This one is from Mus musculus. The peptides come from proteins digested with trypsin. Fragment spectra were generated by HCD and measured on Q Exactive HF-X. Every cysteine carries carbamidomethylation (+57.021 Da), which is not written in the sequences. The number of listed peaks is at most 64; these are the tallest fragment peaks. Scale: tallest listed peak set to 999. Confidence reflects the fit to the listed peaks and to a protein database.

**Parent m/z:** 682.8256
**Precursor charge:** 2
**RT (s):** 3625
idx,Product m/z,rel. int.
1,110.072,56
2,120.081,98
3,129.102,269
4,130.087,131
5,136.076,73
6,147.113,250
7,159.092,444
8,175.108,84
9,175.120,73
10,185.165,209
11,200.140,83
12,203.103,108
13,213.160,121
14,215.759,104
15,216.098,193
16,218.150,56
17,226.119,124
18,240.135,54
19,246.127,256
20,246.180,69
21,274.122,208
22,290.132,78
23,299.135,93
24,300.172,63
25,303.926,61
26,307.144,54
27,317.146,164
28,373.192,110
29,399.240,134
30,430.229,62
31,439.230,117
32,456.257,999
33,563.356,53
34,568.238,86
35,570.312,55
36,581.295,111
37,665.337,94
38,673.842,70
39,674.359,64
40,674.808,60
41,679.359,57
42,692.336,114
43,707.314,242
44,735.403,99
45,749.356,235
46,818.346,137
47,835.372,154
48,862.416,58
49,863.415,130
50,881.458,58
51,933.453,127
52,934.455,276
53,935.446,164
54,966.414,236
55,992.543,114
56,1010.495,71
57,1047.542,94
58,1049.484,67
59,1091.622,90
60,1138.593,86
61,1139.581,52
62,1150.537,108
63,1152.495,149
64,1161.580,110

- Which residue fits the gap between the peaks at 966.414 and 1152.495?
  A difference of 186.081 is observed; it matches tryptophan (W), residue mass 186.079.

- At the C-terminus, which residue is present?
  Lysine, written K.

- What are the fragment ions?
  129.102 y1-H2O, 130.087 y1-NH3, 147.113 y1, 159.092 imm. W, 185.165 a2, 213.160 b2, 307.144 y2, 399.240 b3, 568.238 y9-NH3++, 707.314 y6, 818.346 y7-NH3, 835.372 y7, 966.414 y8, 1152.495 y9

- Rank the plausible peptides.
  VLWMQGSQQCK 99%
Probably mixed in: CLVEKGDVAFVK [z=2] - 246.180 y2, 274.122 b2, 373.192 b3, 563.356 y5, 735.403 y7, 992.543 y9